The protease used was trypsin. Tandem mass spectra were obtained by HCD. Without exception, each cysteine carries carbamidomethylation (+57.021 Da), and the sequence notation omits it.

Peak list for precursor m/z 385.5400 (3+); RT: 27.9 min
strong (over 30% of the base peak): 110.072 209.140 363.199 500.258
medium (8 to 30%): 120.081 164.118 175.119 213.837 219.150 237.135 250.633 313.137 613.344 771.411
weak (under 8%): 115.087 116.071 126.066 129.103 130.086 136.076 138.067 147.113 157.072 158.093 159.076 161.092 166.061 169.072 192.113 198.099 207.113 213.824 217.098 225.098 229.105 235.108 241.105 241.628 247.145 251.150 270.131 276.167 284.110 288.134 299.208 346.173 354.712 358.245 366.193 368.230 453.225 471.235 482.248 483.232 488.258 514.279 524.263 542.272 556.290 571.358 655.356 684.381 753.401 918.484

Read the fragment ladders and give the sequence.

With a charge of 3+, the precursor at m/z 385.5400 amounts to 1153.598 Da as a neutral molecule.

y ions: C-terminus first, starting mass water plus a proton (19.018):
y1 175.119: +156.101 = R
y2 276.167: +101.048 = T
y3 363.199: +87.032 = S
y4 500.258: +137.059 = H
y5 613.344: +113.086 = L/I
y6 684.381: +71.037 = A
y7 771.411: +87.030 = S
y8 918.484: +147.073 = F
Intact peptide (MH+) less the final y ion: 236.12 = perhaps H + V (order unknown)

The b ladder begins at 1.007 (a proton) and is read from the N-terminus:
b2 237.135: +236.128 = perhaps H + V (order unknown)
b4 471.235: +234.100 = perhaps A + Y, or F + S, or H + P (order unknown)
b5 542.272: +71.037 = A
b6 655.356: +113.084 = L/I

Sequence with mass gaps: <236.128>FSALHSTR. L is written for L/I.

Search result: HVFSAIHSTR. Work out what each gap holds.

236.128 = HV (calculated 236.127)
The whole peptide comes to 1153.599 Da, against 1153.598 measured.

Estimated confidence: 0.99
Fragment ions: imm(H) at 110.072 | y4 at 500.258 | a2 at 209.140 | y3 at 363.199 | imm(F) at 120.081 | y1 at 175.119 | b2 at 237.135 | y7 at 771.411 | y4++ at 250.633 | internal VF-CO at 219.150 | y5 at 613.344 | b3-H2O at 366.193 | b5-H2O at 524.263 | internal HS at 225.098 | b5 at 542.272 | y6 at 684.381 | y1-NH3 at 158.093 | b4-H2O at 453.225 | y2 at 276.167 | internal FS-H2O at 217.098 | y4-H2O at 482.248 | b4 at 471.235 | internal FS-CO at 207.113 | y4-H2O++ at 241.628 | b6 at 655.356 | a5 at 514.279 | y8 at 918.484 | internal FS at 235.108 | internal IH at 251.150 | internal VF at 247.145 | y3-NH3 at 346.173 | y7-H2O at 753.401 | y4-NH3 at 483.232 | internal SA at 159.076